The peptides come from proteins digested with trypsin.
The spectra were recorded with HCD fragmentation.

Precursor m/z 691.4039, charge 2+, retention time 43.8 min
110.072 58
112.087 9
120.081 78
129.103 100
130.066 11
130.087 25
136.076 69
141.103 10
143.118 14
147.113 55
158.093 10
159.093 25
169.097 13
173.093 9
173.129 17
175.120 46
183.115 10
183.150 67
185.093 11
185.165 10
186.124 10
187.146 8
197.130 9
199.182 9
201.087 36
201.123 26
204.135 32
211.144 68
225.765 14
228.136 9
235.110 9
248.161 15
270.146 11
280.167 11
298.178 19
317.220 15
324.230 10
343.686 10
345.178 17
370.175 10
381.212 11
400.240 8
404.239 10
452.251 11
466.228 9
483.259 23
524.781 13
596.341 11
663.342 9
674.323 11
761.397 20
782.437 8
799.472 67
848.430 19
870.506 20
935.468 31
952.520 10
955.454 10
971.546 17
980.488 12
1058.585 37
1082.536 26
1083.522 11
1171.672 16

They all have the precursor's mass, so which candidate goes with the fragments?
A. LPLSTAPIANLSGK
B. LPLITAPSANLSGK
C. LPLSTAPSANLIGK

Final answer: C, LPLSTAPSANLIGK. Compare the matched b and y ions: 10 for A, 6 for B and 12 for C.

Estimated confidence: 0.99
Marked peaks: y(1)-H2O = 129.103 | y(1)-NH3 = 130.087 | y(1) = 147.113 | a(2) = 183.150 | y(2)-H2O = 186.124 | y(2) = 204.135 | b(2) = 211.144 | int. TAP = 270.146 | int. PLS-H2O = 280.167 | int. PLS = 298.178 | y(3) = 317.220 | b(3) = 324.230 | int. PSAN = 370.175 | y(8)++ = 400.240 | int. PSANL = 483.259 | int. PSANLI = 596.341 | y(8)-NH3 = 782.437 | y(8) = 799.472 | y(9) = 870.506 | b(10) = 952.520 | y(10) = 971.546 | y(11) = 1058.585 | y(12) = 1171.672